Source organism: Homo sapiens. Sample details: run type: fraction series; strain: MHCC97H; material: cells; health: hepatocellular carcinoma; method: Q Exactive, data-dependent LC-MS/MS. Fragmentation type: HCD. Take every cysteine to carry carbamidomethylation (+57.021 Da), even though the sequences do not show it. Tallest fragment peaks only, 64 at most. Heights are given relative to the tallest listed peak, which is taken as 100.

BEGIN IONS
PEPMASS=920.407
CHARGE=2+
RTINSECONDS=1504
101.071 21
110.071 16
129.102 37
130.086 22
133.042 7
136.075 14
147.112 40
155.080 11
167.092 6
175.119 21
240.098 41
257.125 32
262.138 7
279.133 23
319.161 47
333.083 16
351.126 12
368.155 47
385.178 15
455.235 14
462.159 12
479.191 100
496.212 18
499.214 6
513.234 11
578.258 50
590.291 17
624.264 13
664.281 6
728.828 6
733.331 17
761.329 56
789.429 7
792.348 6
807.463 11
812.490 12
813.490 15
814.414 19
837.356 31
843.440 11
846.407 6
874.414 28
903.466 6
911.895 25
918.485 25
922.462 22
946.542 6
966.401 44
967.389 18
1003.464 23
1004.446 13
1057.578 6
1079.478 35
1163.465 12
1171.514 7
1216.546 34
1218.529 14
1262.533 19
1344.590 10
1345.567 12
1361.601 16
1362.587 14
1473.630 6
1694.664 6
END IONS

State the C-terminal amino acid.
K, that is, lysine.

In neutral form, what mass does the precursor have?
Computed: 1838.799 Da. Method: (m/z − 1.00728) × 2.

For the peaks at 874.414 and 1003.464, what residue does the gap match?
The interval measures 129.050 and matches glutamate (E), residue mass 129.043.

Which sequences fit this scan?
- (-17.03)-QQQQQHIECVVCGDK, 99%

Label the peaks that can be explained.
y4 (479.19); b6 (761.33); y5 (578.26); y3 (319.16); b3 (368.16); y8 (966.40); b2 (240.10); y1 (147.11); y1-H2O (129.10); y9 (1079.48); y10 (1216.55); internal-QQ (257.13); y7 (837.36); b7 (874.41); parent-NH3^2 (911.90); b8 (1003.46); y1-NH3 (130.09); immonium Q (101.07); b4 (496.21); a6 (733.33); internal-CGD (333.08); immonium H (110.07); b11 (1361.60); internal-QQQ (385.18); b5 (624.26); y4-NH3 (462.16); b3-NH3 (351.13); y11 (1344.59); y2 (262.14); immonium C(cam) (133.04); y11-NH3^2 (664.28); y13-NH3^2 (792.35)

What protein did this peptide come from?
COUP transcription factor 2 (NR2F2, P24468), residues 71 to 85.

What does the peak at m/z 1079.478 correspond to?
The peak at m/z 1079.478 is the ion y9, which here means the last 9 residues (IECVVCGDK), charge 1+.